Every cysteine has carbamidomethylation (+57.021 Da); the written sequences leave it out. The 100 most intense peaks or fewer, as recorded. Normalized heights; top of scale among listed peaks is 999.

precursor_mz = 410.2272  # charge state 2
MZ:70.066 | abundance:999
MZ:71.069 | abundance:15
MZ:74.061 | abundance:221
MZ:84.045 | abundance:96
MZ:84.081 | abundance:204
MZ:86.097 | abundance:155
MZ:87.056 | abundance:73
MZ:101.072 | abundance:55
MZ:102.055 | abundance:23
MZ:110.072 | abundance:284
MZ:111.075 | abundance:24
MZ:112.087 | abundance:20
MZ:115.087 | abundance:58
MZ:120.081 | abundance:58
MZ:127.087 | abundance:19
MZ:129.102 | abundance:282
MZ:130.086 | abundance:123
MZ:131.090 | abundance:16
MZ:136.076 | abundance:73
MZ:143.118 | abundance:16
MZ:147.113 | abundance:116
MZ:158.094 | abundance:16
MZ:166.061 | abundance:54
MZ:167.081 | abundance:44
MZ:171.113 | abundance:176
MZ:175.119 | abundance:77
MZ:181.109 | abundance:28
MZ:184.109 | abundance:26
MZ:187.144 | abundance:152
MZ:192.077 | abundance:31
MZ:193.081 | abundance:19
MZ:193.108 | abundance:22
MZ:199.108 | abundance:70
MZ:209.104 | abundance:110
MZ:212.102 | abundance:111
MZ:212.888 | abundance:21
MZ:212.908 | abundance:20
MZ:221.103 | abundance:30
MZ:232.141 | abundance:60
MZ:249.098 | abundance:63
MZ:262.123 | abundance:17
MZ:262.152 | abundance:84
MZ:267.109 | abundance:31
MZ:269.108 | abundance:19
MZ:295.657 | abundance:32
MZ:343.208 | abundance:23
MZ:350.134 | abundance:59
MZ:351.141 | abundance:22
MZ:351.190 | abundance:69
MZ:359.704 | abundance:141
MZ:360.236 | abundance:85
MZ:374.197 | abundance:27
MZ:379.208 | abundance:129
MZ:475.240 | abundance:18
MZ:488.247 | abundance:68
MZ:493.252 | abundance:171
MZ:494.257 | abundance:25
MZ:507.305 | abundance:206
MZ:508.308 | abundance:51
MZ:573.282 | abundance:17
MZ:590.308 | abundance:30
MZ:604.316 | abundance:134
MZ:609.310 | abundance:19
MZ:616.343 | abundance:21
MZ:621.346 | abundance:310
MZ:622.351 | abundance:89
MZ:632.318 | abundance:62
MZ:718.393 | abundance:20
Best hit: TPNFGRK
Assignment confidence: near certain
Other possibilities: none
Mods: none
Mass error: -0.0 ppm
Explained intensity: 61%
Cleavages seen: 5 of 6
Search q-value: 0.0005
Explained peaks: 70.066 [P immonium] | 621.346 [y5] | 129.102 [y1-H2O] | 74.061 [a1] | 507.305 [y4] | 84.081 [K-NH3 immonium] | 171.113 [a2] | 359.704 [y6++] | 604.316 [y5-NH3] | 130.086 [y1-NH3] | 147.113 [y1] | 212.102 [internal-PN] | 622.351 [y5 M+1] | 360.236 [y3] | 87.056 [N immonium] | 199.108 [b2] | 351.190 [y6-NH3++] | 120.081 [F immonium] | 508.308 [y4 M+1] | 184.109 [internal-PN-CO] | 343.208 [y3-NH3] | 112.087 [R-NH3 immonium] | 718.393 [y6] | 475.240 [internal-NFGR] | 131.090 [y1-NH3 M+1] | 71.069 [P immonium M+1]

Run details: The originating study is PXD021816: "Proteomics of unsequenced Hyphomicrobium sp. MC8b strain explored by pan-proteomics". The specimen is from Hyphomicrobium sp. MC8b. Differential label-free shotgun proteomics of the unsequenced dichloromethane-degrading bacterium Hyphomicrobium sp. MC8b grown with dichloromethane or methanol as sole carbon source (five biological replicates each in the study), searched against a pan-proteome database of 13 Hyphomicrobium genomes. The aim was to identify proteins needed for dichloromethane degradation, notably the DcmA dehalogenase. The sample: strain: MC8b; material: cells; medium: mineral minimal medium; time: exponential phase; genome: PRJEB40967. Digestion of the proteins employed trypsin. Mass spectrometer used: Q Exactive HF.